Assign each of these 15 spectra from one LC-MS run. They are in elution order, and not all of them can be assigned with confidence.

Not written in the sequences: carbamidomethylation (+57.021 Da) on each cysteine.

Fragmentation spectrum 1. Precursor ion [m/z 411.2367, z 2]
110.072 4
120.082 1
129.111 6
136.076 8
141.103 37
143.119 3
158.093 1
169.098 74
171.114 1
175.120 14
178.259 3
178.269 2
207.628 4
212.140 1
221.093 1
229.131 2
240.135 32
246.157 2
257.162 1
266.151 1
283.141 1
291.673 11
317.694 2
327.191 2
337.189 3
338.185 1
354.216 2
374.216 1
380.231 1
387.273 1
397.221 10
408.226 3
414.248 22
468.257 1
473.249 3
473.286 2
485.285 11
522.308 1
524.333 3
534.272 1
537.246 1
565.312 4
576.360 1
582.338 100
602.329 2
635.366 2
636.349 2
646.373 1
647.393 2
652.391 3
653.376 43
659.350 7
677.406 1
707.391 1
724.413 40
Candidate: PAAPAPAAR
Assignment confidence: 0.90
Not ruled out: -
Modified residues: none; Matched intensity: 85%; Stretches of unproven order: P6-A7
Fragment annotation:
a2	141.103
y1-NH3	158.093
b2	169.098
y1	175.120
y4++	207.628
a3	212.140
y2-NH3	229.131
b3	240.135
y2	246.157
int. PAP	266.151
y6++	291.673
y7++	327.191
b4	337.189
a5	380.231
y4-NH3	397.221
b5	408.226
y4	414.248
y5-NH3	468.257
y5	485.285
y6-NH3	565.312
y6	582.338
y7-NH3	636.349
y7	653.376
y8-NH3	707.391
y8	724.413

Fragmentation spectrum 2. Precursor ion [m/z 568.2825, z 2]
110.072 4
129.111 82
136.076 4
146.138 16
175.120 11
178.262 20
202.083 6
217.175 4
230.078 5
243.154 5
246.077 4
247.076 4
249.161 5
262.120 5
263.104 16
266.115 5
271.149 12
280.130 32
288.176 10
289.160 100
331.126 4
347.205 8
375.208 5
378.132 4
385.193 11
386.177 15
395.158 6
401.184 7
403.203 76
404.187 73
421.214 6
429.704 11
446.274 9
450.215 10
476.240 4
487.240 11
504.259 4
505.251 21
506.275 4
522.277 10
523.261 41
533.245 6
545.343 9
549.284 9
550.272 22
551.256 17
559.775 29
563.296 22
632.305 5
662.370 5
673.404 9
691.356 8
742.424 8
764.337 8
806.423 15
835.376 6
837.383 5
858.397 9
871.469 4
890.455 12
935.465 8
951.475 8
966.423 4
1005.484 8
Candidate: no confident match

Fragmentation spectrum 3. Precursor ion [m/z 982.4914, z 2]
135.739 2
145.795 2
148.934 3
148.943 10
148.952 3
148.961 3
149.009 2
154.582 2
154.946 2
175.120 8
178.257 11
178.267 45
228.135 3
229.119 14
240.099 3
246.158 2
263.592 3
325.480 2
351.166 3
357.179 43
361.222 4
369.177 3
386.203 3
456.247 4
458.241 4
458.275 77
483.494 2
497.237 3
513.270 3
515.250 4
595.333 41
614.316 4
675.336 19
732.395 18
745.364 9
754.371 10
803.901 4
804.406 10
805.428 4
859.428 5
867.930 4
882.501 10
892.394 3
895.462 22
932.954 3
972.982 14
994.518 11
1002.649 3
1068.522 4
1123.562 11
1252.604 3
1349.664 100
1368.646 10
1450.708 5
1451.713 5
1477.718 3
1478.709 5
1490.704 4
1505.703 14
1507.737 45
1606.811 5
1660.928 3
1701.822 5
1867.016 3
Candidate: VEQVGTPEEVYHHPVSR with an M+1 precursor
Assignment confidence: 0.99
Not ruled out: -
Modified residues: none; Matched intensity: 79%; Protein: sn-glycerol-3-phosphate import ATP-binding protein UgpC 2 (ugpC2, Q2K4V4); Stretches of unproven order: V1-E2
Fragment annotation:
y1	175.120
int. QV	228.135
b2	229.119
b3	357.179
y3	361.222
int. QVGT	386.203
b4	456.247
y4	458.275
b5	513.270
y5	595.333
b6	614.316
y11++	675.336
y6	732.395
y13-H2O++	745.364
y13++	754.371
y14++	803.901
y14++ isotope	804.406
y15-NH3++	859.428
y15++	867.930
y7	895.462
parent-H2O++	972.982
y8	994.518
b10	1068.522
y9	1123.562
y10	1252.604
y11	1349.664
b12	1368.646
y12	1450.708
y12 isotope	1451.713
a13	1477.718
a13 isotope	1478.709
y13-NH3	1490.704
b13	1505.703
y13	1507.737
y14	1606.811
b15	1701.822

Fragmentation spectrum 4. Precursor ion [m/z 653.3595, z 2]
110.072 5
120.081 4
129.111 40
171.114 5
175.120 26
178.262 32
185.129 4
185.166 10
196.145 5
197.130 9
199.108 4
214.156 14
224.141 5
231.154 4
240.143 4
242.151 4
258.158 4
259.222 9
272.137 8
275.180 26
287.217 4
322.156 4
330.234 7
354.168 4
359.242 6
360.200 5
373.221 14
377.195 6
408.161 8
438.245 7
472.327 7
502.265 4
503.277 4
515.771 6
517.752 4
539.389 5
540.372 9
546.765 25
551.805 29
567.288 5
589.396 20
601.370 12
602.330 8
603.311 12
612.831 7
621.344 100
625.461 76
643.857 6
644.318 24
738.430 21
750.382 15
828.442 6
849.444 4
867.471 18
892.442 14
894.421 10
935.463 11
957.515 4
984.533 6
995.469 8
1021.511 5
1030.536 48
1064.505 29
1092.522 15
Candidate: not identified

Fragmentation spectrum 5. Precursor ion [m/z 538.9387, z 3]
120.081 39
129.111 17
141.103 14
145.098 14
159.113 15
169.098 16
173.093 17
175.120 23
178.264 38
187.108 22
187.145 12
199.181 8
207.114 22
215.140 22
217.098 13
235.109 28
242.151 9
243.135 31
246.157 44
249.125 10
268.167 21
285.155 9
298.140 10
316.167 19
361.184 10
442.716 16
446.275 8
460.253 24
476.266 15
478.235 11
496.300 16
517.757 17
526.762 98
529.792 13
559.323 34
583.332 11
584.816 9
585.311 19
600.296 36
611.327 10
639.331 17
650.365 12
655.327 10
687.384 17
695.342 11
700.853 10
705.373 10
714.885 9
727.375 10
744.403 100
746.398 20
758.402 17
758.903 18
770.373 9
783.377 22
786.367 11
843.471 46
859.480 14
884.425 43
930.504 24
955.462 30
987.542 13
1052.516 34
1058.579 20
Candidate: ATLEFPATGDDHLAR with an M+1 precursor
Assignment confidence: 0.99
Not ruled out: -
Modified residues: none; Matched intensity: 38%; Protein: DNA mismatch repair protein MutL (mutL, Q2KBX7); Stretches of unproven order: A1-T2, L3-E4, G9-D10, H12-L13
Fragment annotation:
immonium F	120.081
a2	145.098
b2	173.093
y1	175.120
y2	246.157
b3-H2O	268.167
int. FPA	316.167
y8++	442.716
y9++	478.235
y4	496.300
y10-H2O++	517.757
y10++	526.762
y11++	600.296
y5	611.327
y7	783.377
y8	884.425
y9	955.462
y10	1052.516

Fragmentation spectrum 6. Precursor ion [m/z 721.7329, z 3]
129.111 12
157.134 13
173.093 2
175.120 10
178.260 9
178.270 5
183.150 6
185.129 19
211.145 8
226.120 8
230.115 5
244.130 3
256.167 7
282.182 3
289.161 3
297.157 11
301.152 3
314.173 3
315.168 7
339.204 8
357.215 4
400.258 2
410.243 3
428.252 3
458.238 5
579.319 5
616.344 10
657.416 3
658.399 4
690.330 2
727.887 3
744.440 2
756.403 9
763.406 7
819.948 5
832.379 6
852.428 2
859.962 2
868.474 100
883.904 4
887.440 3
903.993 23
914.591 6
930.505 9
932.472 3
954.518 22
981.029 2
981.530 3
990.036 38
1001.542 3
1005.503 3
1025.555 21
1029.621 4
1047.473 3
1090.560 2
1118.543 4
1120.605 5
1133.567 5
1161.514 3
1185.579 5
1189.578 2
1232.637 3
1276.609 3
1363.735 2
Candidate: IAATAPLAIRPEEVDAAVAER
Assignment confidence: 0.99
Not ruled out: -
Modified residues: none; Matched intensity: 69%; Protein: Elongation factor Ts (tsf, Q2K8Y6); Stretches of unproven order: I9-R10, P11-D15, A16-E20
Fragment annotation:
a2	157.134
int. AT	173.093
y1	175.120
int. PL-CO	183.150
b2	185.129
int. PL	211.145
int. AAT-H2O	226.120
int. AAT	244.130
b3	256.167
int. APL	282.182
int. AATA	315.168
b4-H2O	339.204
b4	357.215
a5	400.258
b5-H2O	410.243
b5	428.252
y6	616.344
y13++	727.887
y14++	763.406
y15++	819.948
y16-NH3++	859.962
y16++	868.474
y17++	903.993
y18++	954.518
y19-H2O++	981.029
y19-NH3++	981.530
y19++	990.036
y20++	1025.555
y11	1185.579

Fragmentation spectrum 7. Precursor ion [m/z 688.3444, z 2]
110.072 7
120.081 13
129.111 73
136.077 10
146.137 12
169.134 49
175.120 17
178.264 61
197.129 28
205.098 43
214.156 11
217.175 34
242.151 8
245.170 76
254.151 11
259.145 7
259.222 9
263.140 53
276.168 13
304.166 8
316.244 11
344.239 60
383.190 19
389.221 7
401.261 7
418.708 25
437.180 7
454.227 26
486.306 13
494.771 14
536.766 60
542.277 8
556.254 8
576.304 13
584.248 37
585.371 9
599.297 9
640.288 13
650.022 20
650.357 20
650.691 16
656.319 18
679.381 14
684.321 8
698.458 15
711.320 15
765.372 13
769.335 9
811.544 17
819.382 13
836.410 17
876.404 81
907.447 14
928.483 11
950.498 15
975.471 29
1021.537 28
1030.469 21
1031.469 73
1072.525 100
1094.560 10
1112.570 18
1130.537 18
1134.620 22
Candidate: FGVPVGYGGPHAAF
Assignment confidence: 0.99
Not ruled out: -
Modified residues: none; Matched intensity: 27%; Protein: Glycine dehydrogenase (decarboxylating) (gcvP, Q2K813); Stretches of unproven order: F1-G2, P10-F14
Fragment annotation:
immonium H	110.072
immonium F	120.081
immonium Y	136.077
b2	205.098
int. GVP	254.151
b3	304.166
y11++	536.766
y5	542.277
y6	599.297
y7	656.319
y8	819.382
y9	876.404
y10	975.471
y11	1072.525

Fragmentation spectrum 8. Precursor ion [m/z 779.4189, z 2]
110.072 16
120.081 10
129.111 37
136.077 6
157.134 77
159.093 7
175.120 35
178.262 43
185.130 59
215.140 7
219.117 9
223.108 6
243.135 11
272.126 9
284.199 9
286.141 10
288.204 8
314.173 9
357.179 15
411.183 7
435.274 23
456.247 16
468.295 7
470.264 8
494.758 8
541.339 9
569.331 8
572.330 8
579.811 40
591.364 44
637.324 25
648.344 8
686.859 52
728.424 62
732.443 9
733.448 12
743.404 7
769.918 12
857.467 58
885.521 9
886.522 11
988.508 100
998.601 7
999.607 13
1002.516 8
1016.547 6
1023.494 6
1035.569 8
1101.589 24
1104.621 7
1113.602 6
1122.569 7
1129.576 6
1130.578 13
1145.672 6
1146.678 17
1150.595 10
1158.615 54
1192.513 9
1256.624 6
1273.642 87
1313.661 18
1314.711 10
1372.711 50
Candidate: AIVDGLMEHGVFIR with an M+1 precursor
Assignment confidence: 0.99
Not ruled out: -
Modified residues: none; Matched intensity: 71%; Protein: Histidinol-phosphate aminotransferase protein (hisCch1, Q2KAK0); Stretches of unproven order: none
Fragment annotation:
immonium H	110.072
immonium F	120.081
a2	157.134
y1	175.120
b2	185.130
int. VDG	272.126
b3	284.199
int. DGL	286.141
y2	288.204
y3	435.274
b5	456.247
y8++	494.758
a6	541.339
b6	569.331
y10++	579.811
y5	591.364
y11++	637.324
y12++	686.859
y6	728.424
y13++	743.404
parent-H2O++	769.918
y7	857.467
y8	988.508
b10	1023.494
y9	1101.589
b11	1122.569
y10	1158.615
y11-NH3	1256.624
y11	1273.642
y12	1372.711

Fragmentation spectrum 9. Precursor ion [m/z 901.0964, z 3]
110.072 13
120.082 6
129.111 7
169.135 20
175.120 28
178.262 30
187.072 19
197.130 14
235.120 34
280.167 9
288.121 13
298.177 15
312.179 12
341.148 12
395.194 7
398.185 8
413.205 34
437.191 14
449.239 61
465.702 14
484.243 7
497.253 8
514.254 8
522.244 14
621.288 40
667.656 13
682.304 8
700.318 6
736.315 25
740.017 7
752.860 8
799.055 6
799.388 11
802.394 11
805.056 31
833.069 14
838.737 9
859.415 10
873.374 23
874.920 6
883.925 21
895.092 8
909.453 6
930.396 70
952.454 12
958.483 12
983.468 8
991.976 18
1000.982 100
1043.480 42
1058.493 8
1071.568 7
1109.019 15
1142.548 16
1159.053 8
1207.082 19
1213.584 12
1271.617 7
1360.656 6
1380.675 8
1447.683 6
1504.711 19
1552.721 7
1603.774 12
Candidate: ADTPVTDPHYVGSFAVLGHDGDHHR with an M+1 precursor
Assignment confidence: 0.99
Not ruled out: -
Modified residues: none; Matched intensity: 82%; Protein: Monophenol monooxygenase protein (RHE_PD00076, Q8KIL0); Stretches of unproven order: A1-D2, P4-V5, G21-D22
Fragment annotation:
immonium H	110.072
immonium F	120.082
int. PV-CO	169.135
y1	175.120
b2	187.072
int. PV	197.130
int. PH	235.120
int. TPV-H2O	280.167
b3	288.121
int. TPV	298.177
y2	312.179
int. PHY	398.185
int. DTPV	413.205
y7++	437.191
y3	449.239
y8++	465.702
b5	484.243
int. PHYV	497.253
y9++	522.244
y5	621.288
b7-H2O	682.304
b7	700.318
y6	736.315
y14++	752.860
y15++	802.394
y22+++	805.056
y23+++	838.737
y7	873.374
y16-H2O++	874.920
y16++	883.925
parent-NH3+++	895.092
y8	930.396
y17++	952.454
y18-H2O++	991.976
y18++	1000.982
y9	1043.480
y19++	1058.493
y20++	1109.019
y10	1142.548
y22++	1207.082
y11	1213.584
y12	1360.656
y13	1447.683
y14	1504.711
y15	1603.774

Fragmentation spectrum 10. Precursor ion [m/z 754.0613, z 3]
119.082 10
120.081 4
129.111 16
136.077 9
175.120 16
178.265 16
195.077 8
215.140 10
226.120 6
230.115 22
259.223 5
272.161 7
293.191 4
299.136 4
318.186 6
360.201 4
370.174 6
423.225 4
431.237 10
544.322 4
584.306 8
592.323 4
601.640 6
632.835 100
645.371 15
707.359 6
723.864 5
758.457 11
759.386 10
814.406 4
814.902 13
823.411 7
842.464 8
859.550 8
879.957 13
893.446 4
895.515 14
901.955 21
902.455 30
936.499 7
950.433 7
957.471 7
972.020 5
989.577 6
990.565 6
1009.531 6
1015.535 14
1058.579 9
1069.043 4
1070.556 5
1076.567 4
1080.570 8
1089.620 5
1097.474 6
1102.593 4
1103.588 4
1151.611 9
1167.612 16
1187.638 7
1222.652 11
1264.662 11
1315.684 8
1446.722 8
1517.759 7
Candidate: TQSALLQAMQEYHITIAGQR with an M+1 precursor
Assignment confidence: 0.99
Not ruled out: -
Modified residues: none; Matched intensity: 37%; Protein: Methanol dehydrogenase regulator MoxR-like protein (RHE_CH03052, Q2K5R7); Stretches of unproven order: T1-Q2, Q10-E11, G18-Q19
Fragment annotation:
immonium Y	136.077
y1	175.120
b2	230.115
int. SAL	272.161
b3-H2O	299.136
y3	360.201
b4-H2O	370.174
y4	431.237
y5	544.322
y6	645.371
y12++	723.864
y7	758.457
y13++	759.386
y14-H2O++	814.406
y14-NH3++	814.902
y14++	823.411
y15++	879.957
y8	895.515
y16++	936.499
y17++	972.020
y18++	1015.535
y9	1058.579
y19-H2O++	1070.556
y11	1315.684
y12	1446.722
y13	1517.759

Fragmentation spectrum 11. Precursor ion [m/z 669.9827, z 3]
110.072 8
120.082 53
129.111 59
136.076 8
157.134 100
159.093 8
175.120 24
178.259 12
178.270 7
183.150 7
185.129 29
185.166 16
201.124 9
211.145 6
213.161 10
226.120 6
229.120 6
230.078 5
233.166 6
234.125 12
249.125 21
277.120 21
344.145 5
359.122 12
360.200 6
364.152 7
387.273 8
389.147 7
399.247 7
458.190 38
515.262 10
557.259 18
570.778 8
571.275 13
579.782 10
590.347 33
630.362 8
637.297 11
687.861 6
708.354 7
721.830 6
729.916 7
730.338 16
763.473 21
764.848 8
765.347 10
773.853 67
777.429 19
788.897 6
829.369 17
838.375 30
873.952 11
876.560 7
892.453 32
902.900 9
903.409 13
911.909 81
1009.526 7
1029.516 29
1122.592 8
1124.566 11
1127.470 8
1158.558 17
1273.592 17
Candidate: AIFESWDEHDFNELVR with an M+1 precursor
Assignment confidence: 0.99
Not ruled out: -
Modified residues: none; Matched intensity: 67%; Protein: Probable transcriptional regulator protein, MarR family (RHE_CH02035, Q2K8L7); Stretches of unproven order: A1-I2, N12-E13, L14-V15
Fragment annotation:
immonium H	110.072
immonium F	120.082
a2	157.134
immonium W	159.093
y1	175.120
b2	185.129
int. LV-CO	185.166
int. LV	213.161
int. FE-CO	249.125
int. FE	277.120
int. FES	364.152
y3	387.273
int. SWD	389.147
y8++	515.262
y9-H2O++	570.778
y9-NH3++	571.275
y9++	579.782
y5	630.362
y10++	637.297
y11-NH3++	721.830
y11++	730.338
y12-H2O++	764.848
y12-NH3++	765.347
y12++	773.853
y6	777.429
y13-H2O++	829.369
y13++	838.375
y7	892.453
y14-H2O++	902.900
y14-H2O++ isotope	903.409
y14++	911.909
y8	1029.516
y9	1158.558
y10	1273.592

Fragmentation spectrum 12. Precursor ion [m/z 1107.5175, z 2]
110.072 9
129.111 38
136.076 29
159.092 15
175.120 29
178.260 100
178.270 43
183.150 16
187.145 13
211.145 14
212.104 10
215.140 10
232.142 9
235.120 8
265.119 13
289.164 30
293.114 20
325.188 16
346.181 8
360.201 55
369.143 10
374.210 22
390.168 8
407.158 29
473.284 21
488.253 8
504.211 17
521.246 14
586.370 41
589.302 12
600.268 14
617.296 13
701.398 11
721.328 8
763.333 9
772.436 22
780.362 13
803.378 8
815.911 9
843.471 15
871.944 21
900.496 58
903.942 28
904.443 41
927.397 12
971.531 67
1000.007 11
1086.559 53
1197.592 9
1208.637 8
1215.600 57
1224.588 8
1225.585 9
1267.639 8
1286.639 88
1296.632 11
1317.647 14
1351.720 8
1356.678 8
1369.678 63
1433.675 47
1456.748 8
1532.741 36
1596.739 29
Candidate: YENPLYM[+15.9949]AEDAGAADLIAGGR with an M+1 precursor
Assignment confidence: 0.99
Not ruled out: -
Modified residues: oxidation on M7; Matched intensity: 75%; Protein: Probable alkanal monooxygenase (Bacterial liciferase alpha chain) like protein (RHE_CH02675, Q2K6U0); Stretches of unproven order: Y1-E2
Fragment annotation:
immonium Y	136.076
y1	175.120
int. PL-CO	183.150
int. PL	211.145
int. NP	212.104
y2	232.142
a2	265.119
y3	289.164
b2	293.114
int. NPL	325.188
y4	360.201
int. PLY	374.210
b3	407.158
y5	473.284
int. NPLY	488.253
b4	504.211
int. PLYM[+15.9949]	521.246
y6	586.370
a5	589.302
b5-NH3	600.268
b5	617.296
y7	701.398
int. PLYM[+15.9949]AE	721.328
b6-NH3	763.333
y8	772.436
b6	780.362
y9	843.471
y18-CH4SO++	871.944
y10	900.496
y18++	903.942
y18++ isotope	904.443
b7	927.397
y11	971.531
y12	1086.559
y13-H2O	1197.592
y13	1215.600
y14	1286.639
y15-CH4SO	1369.678
y15	1433.675
y16-CH4SO	1532.741
y16	1596.739

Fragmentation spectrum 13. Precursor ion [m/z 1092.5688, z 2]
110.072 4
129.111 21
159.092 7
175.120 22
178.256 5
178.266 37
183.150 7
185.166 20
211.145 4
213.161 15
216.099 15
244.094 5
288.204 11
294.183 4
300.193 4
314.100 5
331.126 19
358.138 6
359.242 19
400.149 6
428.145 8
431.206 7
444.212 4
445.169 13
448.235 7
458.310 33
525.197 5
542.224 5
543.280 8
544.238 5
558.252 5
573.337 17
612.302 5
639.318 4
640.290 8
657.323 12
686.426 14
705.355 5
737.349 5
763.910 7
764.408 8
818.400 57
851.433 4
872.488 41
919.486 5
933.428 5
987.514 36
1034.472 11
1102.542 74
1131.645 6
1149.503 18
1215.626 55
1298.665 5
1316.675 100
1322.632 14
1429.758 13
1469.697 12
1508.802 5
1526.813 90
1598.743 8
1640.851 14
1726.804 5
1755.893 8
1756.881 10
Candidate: VISQDNPITLDDGEIDVAIR with an M+1 precursor
Assignment confidence: 0.99
Not ruled out: -
Modified residues: none; Matched intensity: 72%; Protein: Transcriptional regulator protein, LysR family (RHE_PF00387, Q2JYQ9); Stretches of unproven order: V1-I2, G13-E14
Fragment annotation:
y1	175.120
int. PI-CO	183.150
a2	185.166
int. PI	211.145
b2	213.161
int. SQ	216.099
int. QD	244.094
y2	288.204
b3	300.193
int. SQD	331.126
int. QDN	358.138
y3	359.242
int. ISQD	444.212
int. SQDN	445.169
y4	458.310
b5	543.280
y5	573.337
b6-H2O	639.318
b6-NH3	640.290
b6	657.323
y6	686.426
b7-NH3	737.349
y14++	763.910
y14++ isotope	764.408
y8	872.488
y9	987.514
y10	1102.542
y11	1215.626
y12-H2O	1298.665
y12	1316.675
y13	1429.758
y14-H2O	1508.802
y14	1526.813
y15	1640.851
y16	1755.893
y16 isotope	1756.881

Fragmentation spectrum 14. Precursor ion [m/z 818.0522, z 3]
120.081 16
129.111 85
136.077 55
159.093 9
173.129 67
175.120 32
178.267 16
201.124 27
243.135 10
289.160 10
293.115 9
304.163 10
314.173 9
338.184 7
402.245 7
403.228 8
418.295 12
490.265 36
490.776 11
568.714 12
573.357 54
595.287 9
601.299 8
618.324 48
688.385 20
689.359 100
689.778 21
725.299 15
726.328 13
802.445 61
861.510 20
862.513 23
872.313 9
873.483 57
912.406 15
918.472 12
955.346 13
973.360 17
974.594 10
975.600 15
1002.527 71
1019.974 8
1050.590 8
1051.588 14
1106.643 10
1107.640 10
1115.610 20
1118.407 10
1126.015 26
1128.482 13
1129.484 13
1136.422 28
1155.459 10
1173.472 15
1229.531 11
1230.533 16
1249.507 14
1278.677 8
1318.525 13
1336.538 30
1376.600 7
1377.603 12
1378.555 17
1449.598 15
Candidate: TVPDYHDDETYIEALAQSVER with an M+1 precursor
Assignment confidence: 0.99
Not ruled out: -
Modified residues: none; Matched intensity: 53%; Protein: Ferrochelatase (hemH, Q2K4C4); Stretches of unproven order: T1-V2, P3-D4, Y5-T10
Fragment annotation:
immonium Y	136.077
a2	173.129
y1	175.120
b2	201.124
int. IE	243.135
y2	304.163
int. IEA	314.173
y3	403.228
y4	490.265
y5-NH3	601.299
y5	618.324
y6	689.359
y7	802.445
y8	873.483
y9	1002.527
y17++	1019.974
y10	1115.610
y19++	1126.015
b10-H2O	1155.459
b10	1173.472
y11	1278.677
b11-H2O	1318.525
b11	1336.538

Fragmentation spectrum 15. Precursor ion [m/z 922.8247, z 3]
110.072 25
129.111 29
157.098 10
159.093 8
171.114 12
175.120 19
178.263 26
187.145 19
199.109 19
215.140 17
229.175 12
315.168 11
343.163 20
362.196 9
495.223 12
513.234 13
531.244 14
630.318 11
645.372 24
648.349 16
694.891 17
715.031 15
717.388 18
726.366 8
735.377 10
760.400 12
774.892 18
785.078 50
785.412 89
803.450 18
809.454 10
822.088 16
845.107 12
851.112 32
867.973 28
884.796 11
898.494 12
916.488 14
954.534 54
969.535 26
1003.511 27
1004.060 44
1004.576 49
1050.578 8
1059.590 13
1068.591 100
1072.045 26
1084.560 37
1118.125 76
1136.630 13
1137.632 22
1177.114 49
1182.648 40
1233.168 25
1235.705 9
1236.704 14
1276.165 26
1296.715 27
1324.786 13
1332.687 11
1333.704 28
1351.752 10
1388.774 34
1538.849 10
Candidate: ITPTPLHSDADIAHLVDALHSLWSR with an M+1 precursor
Assignment confidence: 0.99
Not ruled out: -
Modified residues: none; Matched intensity: 36%; Stretches of unproven order: P3-T4, P5-L6, S8-D11, I12-A13, L15-V16, S21-S24
Fragment annotation:
immonium H	110.072
immonium W	159.093
y1	175.120
a2	187.145
b2	215.140
y5	648.349
y12++	717.388
b14-H2O++	726.366
b14++	735.377
y6	785.412
y14++	809.454
y23+++	851.112
y24+++	884.796
y7	898.494
parent-H2O+++	916.488
y8	969.535
y18++	1003.511
y19++	1072.045
y9	1084.560
y21++	1177.114
y23++	1276.165
y11	1296.715
b13	1332.687

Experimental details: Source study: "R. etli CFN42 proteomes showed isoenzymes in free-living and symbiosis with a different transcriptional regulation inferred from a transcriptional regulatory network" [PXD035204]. Sample: Rhizobium etli CFN 42. Recorded for this sample: strain: CFN42; material: bacteroids from root nodules; setting: symbiosis with Phaseolus vulgaris; time: 18 days post-inoculation. Proteolysis was carried out with trypsin. Precursors were fragmented using HCD; instrument: LTQ.